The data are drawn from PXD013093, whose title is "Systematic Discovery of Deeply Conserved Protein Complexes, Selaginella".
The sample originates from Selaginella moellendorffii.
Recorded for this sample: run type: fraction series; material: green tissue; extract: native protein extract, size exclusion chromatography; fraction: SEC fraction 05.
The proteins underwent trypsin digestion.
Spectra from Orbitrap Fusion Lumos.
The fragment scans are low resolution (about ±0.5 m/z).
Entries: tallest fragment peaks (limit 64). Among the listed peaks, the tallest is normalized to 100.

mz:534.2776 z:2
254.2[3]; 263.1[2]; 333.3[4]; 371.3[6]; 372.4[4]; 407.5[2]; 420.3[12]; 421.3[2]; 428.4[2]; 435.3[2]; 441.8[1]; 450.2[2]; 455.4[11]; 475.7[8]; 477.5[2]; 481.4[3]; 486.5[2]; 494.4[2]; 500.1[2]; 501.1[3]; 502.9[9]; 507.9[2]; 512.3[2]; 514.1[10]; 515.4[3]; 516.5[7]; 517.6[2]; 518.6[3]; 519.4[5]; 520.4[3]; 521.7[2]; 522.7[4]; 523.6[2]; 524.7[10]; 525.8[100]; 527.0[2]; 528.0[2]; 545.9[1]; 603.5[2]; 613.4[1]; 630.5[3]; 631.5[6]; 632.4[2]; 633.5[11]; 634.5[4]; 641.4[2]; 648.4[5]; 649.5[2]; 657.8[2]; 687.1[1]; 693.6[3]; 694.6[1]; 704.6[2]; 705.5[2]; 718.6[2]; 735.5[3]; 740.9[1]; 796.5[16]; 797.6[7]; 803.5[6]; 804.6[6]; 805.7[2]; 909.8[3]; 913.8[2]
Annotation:
ion	m/z
b3-H2O	254.2
y3	333.3
y4	420.3
y4 isotope	421.3
b4	435.3
y8++	455.4
y5	519.4
b6-H2O	630.5
b6-NH3	631.5
b6-NH3 isotope	632.4
y6	633.5
y6 isotope	634.5
b6	648.4
b6 isotope	649.5
b7	735.5
y7	796.5
y7 isotope	797.6
b8-H2O	804.6
b8-H2O isotope	805.7
First choice: GTIYNVSSAR
Probability: 99%
Elemental formula: C45H74N14O16
Theoretical neutral mass: 1066.5407 Da
Explained intensity: 31%
Cleavages seen: 6 of 9
Source protein: Cytochrome b5 heme-binding domain-containing protein (SELMODRAFT_19415, D8T199)
Precursor neutral mass: 1066.541 Da